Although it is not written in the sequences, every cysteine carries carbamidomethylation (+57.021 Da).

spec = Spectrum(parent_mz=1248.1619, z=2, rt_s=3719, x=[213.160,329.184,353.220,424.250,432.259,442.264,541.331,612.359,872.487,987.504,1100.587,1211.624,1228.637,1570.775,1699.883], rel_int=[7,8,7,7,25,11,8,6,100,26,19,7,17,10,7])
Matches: {"VLASAVANAENNLQLDPETLWVK": "probable"}
Mods: none | Elemental formula: C111H179N29O36 | Theoretical neutral mass: 2494.3068 Da | Mass error: +1.0 ppm | Cleavages seen: 9 of 22 | From protein: Large ribosomal subunit protein uL22 (rplV, A0A9R0U636) | Location: 63-85 | Precursor neutral mass: 2494.309 Da
Annotated peaks: 213.160 = b2, 353.220 = b4-H2O, 424.250 = b5-H2O, 432.259 = y3, 442.264 = b5, 541.331 = b6, 612.359 = b7, 872.487 = y7, 987.504 = y8, 1100.587 = y9, 1211.624 = y10-NH3, 1228.637 = y10

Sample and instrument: Taxonomy: Amycolatopsis mediterranei S699. Proteins were digested with trypsin. Instrument of acquisition: Q Exactive.